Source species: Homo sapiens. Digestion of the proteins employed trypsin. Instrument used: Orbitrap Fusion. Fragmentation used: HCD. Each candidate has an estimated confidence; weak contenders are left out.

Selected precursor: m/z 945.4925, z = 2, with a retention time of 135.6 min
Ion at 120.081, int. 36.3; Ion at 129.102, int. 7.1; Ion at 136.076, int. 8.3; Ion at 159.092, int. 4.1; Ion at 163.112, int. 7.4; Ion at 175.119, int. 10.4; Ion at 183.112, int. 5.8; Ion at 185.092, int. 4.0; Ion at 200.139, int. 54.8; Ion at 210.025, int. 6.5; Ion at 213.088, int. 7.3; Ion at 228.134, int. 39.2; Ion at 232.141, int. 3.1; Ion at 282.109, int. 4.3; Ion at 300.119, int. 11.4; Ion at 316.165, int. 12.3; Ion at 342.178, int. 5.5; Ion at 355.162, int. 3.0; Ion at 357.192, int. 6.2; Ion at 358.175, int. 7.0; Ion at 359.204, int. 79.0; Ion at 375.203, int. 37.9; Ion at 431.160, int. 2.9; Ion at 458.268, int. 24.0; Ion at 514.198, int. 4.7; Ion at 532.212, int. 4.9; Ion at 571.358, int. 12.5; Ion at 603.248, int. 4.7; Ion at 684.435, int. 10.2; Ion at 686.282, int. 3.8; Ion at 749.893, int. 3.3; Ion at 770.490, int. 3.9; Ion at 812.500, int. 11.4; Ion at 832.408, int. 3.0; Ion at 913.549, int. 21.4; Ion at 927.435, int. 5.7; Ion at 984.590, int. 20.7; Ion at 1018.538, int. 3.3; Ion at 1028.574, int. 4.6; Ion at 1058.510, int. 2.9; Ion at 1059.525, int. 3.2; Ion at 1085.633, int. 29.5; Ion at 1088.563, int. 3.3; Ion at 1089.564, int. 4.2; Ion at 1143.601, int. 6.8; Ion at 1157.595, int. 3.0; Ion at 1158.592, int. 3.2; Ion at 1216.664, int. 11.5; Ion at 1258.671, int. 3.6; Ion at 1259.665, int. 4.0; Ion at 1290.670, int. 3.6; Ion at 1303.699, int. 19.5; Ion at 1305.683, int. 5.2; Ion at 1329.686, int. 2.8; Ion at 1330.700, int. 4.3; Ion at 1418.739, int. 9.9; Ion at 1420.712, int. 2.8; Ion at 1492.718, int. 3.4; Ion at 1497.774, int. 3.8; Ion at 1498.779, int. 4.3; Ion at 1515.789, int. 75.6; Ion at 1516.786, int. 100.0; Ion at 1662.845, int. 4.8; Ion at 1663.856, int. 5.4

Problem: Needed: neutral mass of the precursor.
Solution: First m/z − 1.00728, then × 2: 1888.970 Da.

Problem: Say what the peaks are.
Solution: 175.119 -> y1 +R, 359.204 -> y3 +PS, 458.268 -> y4 +V, 571.358 -> y5 +L, 684.435 -> y6 +L, 812.500 -> y7 +Q, 913.549 -> y8 +T, 984.590 -> y9 +A, 1085.633 -> y10 +T, 1216.664 -> y11 +M, 1303.699 -> y12 +S, 1418.739 -> y13 +D, 1515.789 -> y14 +P, 1662.845 -> y15 +F, 228.134 -> b2 +NL, 375.203 -> b3 +F, 342.178 -> y3-NH3, 1497.774 -> y14-H2O, 1498.779 -> y14-NH3, 749.893 -> y14-NH3(2+), 357.192 -> b3-H2O, 358.175 -> b3-NH3, 200.139 -> a2, 185.092 -> PS internal, 213.088 -> PD internal, 282.109 -> PDS-H2O internal, 300.119 -> PDS internal, 431.160 -> PDSM internal, 603.248 -> PDSMTA internal, 120.081 -> imm(F), 1516.786 -> y14 iso1, 1663.856 -> y15 iso1

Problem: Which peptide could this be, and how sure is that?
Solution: NLFPDSMTATQLLVPSR
Confidence in the match: almost certain

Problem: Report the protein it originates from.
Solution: RNA-binding protein 39 (RBM39, Q14498), residues 513 to 529.

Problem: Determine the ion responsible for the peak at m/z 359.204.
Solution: Peak m/z 359.204 -> y3: the last 3 residues (PSR), charge 1+.